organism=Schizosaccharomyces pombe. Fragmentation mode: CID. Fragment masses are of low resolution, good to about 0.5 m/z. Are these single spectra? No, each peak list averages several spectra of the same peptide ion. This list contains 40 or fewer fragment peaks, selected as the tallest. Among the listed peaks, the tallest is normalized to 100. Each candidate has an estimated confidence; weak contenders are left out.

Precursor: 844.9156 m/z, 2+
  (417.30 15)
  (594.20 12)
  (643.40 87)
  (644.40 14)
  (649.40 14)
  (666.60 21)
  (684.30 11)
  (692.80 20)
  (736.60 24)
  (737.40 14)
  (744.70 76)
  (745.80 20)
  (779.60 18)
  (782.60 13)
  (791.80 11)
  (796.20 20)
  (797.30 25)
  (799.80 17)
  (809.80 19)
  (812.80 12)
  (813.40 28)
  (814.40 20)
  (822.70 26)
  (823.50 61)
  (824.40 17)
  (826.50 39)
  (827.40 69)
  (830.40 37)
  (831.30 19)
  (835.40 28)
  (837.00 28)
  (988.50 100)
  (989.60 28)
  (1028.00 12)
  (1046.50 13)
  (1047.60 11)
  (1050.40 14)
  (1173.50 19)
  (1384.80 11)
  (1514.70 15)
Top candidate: SISNNGQFPTPEEIR
Certainty: 99%
Close rivals: -
Theoretical neutral mass: 1687.8166 Da
Bond coverage: 5 of 14
Stretches of unproven order: S1-N5, G6-Q7, F8-T10, P11-E12, E13-I14
Matched peaks: {"988.50": "y8", "643.40": "y5", "744.70": "y6 or y13^2", "830.40": "b8-H2O", "989.60": "y8 isotope", "1173.50": "y10", "831.30": "b8-H2O isotope", "417.30": "y3", "1514.70": "b14", "644.40": "y5 isotope", "1046.50": "b10", "684.30": "b7-NH3", "1384.80": "y12-NH3 or b13-NH3"}